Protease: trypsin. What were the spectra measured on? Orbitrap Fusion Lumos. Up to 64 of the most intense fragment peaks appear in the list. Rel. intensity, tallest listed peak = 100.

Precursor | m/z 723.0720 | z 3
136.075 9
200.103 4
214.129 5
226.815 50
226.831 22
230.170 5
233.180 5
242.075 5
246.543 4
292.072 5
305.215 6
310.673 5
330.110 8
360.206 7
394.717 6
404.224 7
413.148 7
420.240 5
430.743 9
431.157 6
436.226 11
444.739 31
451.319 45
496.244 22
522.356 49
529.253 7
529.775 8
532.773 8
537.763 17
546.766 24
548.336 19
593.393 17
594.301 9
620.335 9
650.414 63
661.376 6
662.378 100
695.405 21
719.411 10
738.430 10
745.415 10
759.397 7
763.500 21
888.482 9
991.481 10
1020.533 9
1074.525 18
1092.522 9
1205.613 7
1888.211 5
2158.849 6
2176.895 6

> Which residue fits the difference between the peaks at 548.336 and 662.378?
A difference of 114.042 is observed; it matches asparagine (N), residue mass 114.043.

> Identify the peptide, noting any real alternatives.
(tmtpro)-GSVNPECTLAQLGAAK(tmtpro), 99%

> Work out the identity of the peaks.
AQ internal (200.10), whole tag (305.22), PEC internal (330.11), PECT internal (431.16), y1+ (451.32), y2+ (522.36), b3+ (548.34), y3+ (593.39), y4+ (650.41), b4+ (662.38), y5+ (763.50), b7+ (991.48), b8-H2O+ (1074.53), b8+ (1092.52), b9+ (1205.61)

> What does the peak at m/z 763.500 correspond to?
m/z 763.500: y5+, the last 5 residues (LGAAK), charge 1+.

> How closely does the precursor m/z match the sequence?
Computed m/z 723.0727, giving -1.0 ppm error.

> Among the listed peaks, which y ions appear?
y1, y2, y3, y4 and y5.